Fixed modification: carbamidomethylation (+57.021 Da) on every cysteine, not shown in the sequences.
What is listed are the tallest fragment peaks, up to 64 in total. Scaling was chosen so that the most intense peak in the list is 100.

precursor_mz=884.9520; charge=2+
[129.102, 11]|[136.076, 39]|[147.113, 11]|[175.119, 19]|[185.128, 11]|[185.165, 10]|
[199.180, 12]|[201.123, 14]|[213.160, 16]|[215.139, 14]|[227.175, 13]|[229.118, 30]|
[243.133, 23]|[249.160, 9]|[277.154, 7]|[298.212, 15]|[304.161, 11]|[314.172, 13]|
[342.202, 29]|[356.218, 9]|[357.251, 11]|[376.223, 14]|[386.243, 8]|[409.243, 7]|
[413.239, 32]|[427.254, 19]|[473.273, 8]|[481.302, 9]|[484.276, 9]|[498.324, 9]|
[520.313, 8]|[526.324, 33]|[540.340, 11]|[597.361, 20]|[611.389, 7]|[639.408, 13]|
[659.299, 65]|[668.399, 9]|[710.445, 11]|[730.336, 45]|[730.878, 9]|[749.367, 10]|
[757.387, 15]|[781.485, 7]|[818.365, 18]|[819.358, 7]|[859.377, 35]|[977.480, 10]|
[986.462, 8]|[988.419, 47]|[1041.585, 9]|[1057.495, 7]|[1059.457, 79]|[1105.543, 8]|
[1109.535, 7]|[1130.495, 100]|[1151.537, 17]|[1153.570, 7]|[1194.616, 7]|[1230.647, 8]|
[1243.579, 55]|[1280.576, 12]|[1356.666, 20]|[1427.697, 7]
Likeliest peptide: VELALLAAEEAPEEER [secure, 99%]
PTMs: none
Precursor mass error: +0.2 ppm
Bonds covered: 12 of 15
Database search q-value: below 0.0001
Measured neutral mass: 1767.889 Da
Order taken from the database: V1-E2, P12-E14
Matched peaks: 175.119 [y1], 185.128 [internal LA], 199.180 [internal LL-CO], 201.123 [a2], 215.139 [internal EL-CO], 227.175 [internal LL], 229.118 [b2], 243.133 [internal EL], 298.212 [internal LAL], 304.161 [y2], 314.172 [internal ELA], 342.202 [b3], 413.239 [b4], 427.254 [internal ELAL], 498.324 [a5], 526.324 [b5], 639.408 [b6], 659.299 [y5], 710.445 [b7], 730.336 [y6], 781.485 [b8], 859.377 [y7], 988.419 [y8], 1059.457 [y9], 1130.495 [y10], 1243.579 [y11], 1356.666 [y12], 1427.697 [y13]

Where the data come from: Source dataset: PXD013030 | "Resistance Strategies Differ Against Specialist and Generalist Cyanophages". Sample conditions: organism: Synechococcus; treatment: cyanophage infection. Digestion protease: trypsin. How were the spectra acquired? On Q Exactive, using HCD.